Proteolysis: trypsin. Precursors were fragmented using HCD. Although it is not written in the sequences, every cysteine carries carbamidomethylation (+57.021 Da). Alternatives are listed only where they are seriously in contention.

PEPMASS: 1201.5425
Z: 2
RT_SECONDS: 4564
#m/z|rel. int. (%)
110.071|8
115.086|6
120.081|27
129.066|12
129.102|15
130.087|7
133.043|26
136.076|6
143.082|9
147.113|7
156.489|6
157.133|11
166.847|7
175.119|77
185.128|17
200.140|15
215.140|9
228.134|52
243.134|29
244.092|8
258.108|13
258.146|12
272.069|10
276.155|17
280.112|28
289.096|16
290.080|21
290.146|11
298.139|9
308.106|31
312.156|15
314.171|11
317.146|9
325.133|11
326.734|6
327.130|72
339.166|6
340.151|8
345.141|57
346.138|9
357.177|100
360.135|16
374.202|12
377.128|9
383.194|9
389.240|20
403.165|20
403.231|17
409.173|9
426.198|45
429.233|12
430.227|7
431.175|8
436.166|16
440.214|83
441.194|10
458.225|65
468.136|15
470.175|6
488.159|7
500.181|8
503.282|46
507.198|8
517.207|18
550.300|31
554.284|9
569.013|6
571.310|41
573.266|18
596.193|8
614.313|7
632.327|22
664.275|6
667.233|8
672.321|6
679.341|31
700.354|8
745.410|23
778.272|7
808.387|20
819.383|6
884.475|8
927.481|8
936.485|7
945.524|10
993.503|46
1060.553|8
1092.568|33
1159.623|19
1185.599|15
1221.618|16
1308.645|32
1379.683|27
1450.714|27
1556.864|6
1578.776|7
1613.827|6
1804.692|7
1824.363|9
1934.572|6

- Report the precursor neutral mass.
  2401.070 Da. Working: subtract the proton mass 1.00728 from the m/z, then multiply by 2.

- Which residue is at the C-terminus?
  R, that is, arginine.

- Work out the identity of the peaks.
  imm(F) (120.081) | imm(C(cam)) (133.043) | y1 (175.119) | a2 (200.140) | b2 (228.134) | y2 (290.146) | b3-H2O (339.166) | b3 (357.177) | internal CQA (360.135) | internal LEC (403.165) | y3 (403.231) | internal FCQ (436.166) | internal CFC (468.136) | b4 (517.207) | y4 (550.300) | internal CFCQ (596.193) | b5 (664.275) | y5 (679.341) | y6 (808.387) | y7 (936.485) | y8 (993.503) | y9 (1092.568) | y10 (1221.618) | y11 (1308.645) | y12 (1379.683) | y13 (1450.714) | y14 (1578.776)

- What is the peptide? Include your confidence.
  [Carbamyl]-ALECFCQAASEVGKEEFLDR
ID confidence: 99%

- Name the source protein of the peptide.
  Nuclear pore complex protein Nup160 (NUP160, Q12769), residues 926 to 945.

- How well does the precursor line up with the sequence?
  Calculated m/z 1201.5412 implies an error of +1.1 ppm.